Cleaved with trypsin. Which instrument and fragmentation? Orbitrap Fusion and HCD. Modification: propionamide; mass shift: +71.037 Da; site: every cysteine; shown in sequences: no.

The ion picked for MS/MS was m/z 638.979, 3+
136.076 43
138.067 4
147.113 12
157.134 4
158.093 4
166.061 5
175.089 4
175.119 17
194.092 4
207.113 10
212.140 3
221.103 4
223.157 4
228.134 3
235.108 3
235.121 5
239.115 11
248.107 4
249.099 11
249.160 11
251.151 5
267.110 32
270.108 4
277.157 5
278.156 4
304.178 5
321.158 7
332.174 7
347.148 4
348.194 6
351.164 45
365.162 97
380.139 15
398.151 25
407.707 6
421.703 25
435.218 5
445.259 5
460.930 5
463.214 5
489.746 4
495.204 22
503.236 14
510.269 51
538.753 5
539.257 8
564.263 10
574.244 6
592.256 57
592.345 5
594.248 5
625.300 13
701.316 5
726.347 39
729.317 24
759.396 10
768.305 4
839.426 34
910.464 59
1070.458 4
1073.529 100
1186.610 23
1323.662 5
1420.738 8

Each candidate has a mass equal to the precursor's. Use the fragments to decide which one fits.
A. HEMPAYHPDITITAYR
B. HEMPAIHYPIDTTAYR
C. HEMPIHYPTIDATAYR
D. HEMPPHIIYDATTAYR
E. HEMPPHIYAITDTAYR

E, that is, HEMPPHIYAITDTAYR. Matched b and y ion counts: 10 for A, 11 for B, 10 for C, 15 for D and 21 for E.

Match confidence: very high
Fragment annotation: immonium Y = 136.076, y1-NH3+ = 158.093, y1+ = 175.119, YA-CO internal = 207.113, HI-CO internal = 223.157, YA internal = 235.108, PH internal = 235.121, a2+ = 239.115, b4++ = 248.107, b2-H2O+ = 249.099, IY-CO internal = 249.160, HI internal = 251.151, b2+ = 267.110, IY internal = 277.157, y2-NH3+ = 321.158, PPH internal = 332.174, IYA internal = 348.194, b6++ = 365.162, b3-H2O+ = 380.139, b3+ = 398.151, b7++ = 421.703, PPHI internal = 445.259, MPPH internal = 463.214, b4+ = 495.204, b8++ = 503.236, y4+ = 510.269, b9++ = 538.753, a5+ = 564.263, b5-H2O+ = 574.244, b5+ = 592.256, y5+ = 625.300, a6+ = 701.316, y6+ = 726.347, b6+ = 729.317, y13++ = 759.396, y7+ = 839.426, y8+ = 910.464, y9+ = 1073.529, y10+ = 1186.610, y11+ = 1323.662, y12+ = 1420.738